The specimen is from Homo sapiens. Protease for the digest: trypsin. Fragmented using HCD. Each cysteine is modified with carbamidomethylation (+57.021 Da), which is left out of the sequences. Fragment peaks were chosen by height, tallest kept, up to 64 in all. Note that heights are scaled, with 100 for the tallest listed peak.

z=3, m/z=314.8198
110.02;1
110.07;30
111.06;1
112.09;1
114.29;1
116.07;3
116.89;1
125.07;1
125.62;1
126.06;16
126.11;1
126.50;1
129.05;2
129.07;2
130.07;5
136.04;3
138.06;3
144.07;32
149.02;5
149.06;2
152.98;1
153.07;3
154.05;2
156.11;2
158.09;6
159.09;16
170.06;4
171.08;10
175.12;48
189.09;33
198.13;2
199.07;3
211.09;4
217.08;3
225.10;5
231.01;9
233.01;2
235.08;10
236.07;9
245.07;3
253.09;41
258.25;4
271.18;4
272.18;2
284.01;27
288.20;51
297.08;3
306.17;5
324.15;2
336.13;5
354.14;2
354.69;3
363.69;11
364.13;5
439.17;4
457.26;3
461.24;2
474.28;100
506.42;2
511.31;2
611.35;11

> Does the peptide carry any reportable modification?
The answer is no.

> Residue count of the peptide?
Residue count: 7.

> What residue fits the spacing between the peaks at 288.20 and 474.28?
The separation is 186.08, consistent with tryptophan (W) at residue mass 186.08.

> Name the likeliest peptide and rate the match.
DTDHWLR, 0.99

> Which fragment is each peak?
110.07: imm H
112.09: imm R-NH3
158.09: y1-NH3
159.09: imm W
175.12: y1
189.09: a2
199.07: b2-H2O
217.08: b2
225.10: int. DH-CO
253.09: int. DH
271.18: y2-NH3
288.20: y2
306.17: y4++
324.15: int. HW
336.13: int. TDH-H2O
354.14: int. TDH
354.69: y5-H2O++
363.69: y5++
439.17: int. DHW
457.26: y3-NH3
474.28: y3
611.35: y4